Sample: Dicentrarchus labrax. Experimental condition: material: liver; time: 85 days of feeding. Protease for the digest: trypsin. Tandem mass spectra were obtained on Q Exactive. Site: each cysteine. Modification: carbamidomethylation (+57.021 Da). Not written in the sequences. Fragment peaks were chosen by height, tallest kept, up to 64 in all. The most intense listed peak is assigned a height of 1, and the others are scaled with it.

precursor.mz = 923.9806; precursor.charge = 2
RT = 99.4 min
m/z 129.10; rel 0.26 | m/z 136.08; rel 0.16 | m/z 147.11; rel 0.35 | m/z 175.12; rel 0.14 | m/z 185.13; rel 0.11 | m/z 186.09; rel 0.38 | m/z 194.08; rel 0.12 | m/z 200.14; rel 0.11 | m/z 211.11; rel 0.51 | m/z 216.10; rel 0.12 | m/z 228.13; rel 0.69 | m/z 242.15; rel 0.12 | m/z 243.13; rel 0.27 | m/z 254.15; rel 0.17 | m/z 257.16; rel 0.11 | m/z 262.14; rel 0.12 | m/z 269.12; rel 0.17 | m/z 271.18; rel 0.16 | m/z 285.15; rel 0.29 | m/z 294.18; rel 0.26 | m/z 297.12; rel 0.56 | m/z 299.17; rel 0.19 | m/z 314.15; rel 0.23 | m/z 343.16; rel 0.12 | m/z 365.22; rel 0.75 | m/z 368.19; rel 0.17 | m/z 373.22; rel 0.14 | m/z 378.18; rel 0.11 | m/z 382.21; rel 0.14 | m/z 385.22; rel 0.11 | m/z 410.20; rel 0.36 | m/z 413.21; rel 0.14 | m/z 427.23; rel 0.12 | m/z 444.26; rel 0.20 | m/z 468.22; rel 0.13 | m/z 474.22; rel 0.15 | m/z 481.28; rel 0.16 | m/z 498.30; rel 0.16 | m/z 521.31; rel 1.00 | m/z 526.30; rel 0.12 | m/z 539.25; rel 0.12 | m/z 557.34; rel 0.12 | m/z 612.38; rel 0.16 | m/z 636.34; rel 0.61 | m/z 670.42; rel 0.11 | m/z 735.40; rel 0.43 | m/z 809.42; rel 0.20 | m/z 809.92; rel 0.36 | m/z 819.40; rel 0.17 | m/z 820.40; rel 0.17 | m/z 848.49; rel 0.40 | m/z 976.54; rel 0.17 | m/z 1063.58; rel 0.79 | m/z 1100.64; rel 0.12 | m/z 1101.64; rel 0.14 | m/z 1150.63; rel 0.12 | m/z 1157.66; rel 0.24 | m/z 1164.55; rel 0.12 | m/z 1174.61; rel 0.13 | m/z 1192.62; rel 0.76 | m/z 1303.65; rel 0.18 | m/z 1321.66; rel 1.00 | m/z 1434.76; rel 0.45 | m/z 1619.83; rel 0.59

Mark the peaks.
147.11  y1 +K
294.18  y2 +F
365.22  y3 +A
521.31  y5 +GV
636.34  y6 +D
735.40  y7 +V
848.49  y8 +L
976.54  y9 +Q
1063.58  y10 +S
1192.62  y11 +E
1321.66  y12 +E
1434.76  y13 +L
1619.83  y16 +GGA
228.13  b2 +VQ
285.15  b3 +G
413.21  b5 +GA
526.30  b6 +L
129.10  y1-H2O
1174.61  y11-H2O
1303.65  y12-H2O
211.11  b2-NH3
200.14  a2
257.16  a3
385.22  a5
498.30  a6
185.13  internal AL
186.09  internal QG
216.10  internal SQ
242.15  internal QL
243.13  internal LE
299.17  internal GGAL
314.15  internal QGGA
343.16  internal DGVA

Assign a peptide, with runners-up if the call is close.
VQGGALEESQLVDGVAFK
Confidence: 99%

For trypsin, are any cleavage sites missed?
The peptide contains none.

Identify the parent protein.
T-complex protein 1 subunit eta (cct7, A0A8C4EP58), residues 224 to 241.

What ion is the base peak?
That's y5 at m/z 521.31, in other words the last 5 residues (GVAFK), charge 1+.